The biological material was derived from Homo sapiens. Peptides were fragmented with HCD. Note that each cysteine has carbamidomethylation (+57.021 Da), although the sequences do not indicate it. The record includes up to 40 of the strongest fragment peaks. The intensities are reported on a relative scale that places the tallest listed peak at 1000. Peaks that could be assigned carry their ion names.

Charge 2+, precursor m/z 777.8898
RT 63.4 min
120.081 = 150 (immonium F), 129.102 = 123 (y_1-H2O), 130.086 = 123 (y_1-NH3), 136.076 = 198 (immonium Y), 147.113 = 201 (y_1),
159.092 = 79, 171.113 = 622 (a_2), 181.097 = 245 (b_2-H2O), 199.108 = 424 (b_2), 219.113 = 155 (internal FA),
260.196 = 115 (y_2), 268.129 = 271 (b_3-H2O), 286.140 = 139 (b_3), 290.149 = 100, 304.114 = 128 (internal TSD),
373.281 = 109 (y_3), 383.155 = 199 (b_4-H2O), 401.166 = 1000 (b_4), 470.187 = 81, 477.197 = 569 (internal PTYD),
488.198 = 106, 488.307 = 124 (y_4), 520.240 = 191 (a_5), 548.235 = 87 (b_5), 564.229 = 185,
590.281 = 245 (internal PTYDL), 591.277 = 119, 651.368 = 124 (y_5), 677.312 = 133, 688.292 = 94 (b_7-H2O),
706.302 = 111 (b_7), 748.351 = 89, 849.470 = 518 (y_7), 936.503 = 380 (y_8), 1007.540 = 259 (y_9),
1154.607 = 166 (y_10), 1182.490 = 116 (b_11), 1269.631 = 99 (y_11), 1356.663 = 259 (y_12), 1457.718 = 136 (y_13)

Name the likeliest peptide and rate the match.
PTSDFASPTYDLIK (99%)